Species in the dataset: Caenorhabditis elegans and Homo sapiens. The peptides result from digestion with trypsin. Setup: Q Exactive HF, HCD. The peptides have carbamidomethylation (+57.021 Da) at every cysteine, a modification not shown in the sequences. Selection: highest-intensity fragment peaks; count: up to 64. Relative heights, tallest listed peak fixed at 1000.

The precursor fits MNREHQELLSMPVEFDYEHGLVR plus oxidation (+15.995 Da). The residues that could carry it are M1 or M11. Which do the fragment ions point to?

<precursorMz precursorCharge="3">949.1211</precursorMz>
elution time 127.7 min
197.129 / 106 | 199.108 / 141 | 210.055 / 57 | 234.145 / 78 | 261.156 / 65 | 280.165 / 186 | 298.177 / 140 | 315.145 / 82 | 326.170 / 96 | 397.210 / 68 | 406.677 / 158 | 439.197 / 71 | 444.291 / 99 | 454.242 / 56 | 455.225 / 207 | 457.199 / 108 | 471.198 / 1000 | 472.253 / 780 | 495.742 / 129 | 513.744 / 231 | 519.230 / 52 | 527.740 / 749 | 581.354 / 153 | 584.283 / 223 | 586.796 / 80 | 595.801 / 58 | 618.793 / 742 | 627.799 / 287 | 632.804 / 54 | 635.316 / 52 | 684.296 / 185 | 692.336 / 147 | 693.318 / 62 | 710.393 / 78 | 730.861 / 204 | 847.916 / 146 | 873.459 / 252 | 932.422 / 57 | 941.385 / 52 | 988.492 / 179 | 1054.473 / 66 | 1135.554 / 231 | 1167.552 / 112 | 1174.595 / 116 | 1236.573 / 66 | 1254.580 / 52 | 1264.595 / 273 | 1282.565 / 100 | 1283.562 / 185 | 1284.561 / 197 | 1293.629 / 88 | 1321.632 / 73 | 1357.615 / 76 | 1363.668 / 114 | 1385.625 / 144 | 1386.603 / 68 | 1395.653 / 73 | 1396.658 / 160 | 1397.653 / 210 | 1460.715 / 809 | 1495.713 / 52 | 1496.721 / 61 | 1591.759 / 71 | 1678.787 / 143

The site of modification is M1; the peptide is M(ox)NREHQELLSMPVEFDYEHGLVR. The fragment evidence, b7^2+ at 471.198, b8^2+ at 527.740 and b10^2+ at 627.799, agrees with M1 but not with M11.

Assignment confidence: almost certain
Fragment annotation: 197.129 -> internal PV | 326.170 -> internal PVE | 406.677 -> b6^2+ | 444.291 -> y4 | 471.198 -> b7^2+ | 519.230 -> b8-NH3^2+ | 527.740 -> b8^2+ | 581.354 -> y5 | 584.283 -> b9^2+ | 618.793 -> b10-H2O^2+ | 627.799 -> b10^2+ | 632.804 -> y10^2+ | 693.318 -> b11^2+ | 710.393 -> y6 | 730.861 -> y12^2+ | 873.459 -> y7 | 941.385 -> b7 | 988.492 -> y8 | 1054.473 -> b8 | 1135.554 -> y9 | 1167.552 -> b9 | 1236.573 -> b10-H2O | 1254.580 -> b10 | 1264.595 -> y10 | 1321.632 -> b11-CH4SO | 1363.668 -> y11 | 1385.625 -> b11 | 1460.715 -> y12 | 1591.759 -> y13 | 1678.787 -> y14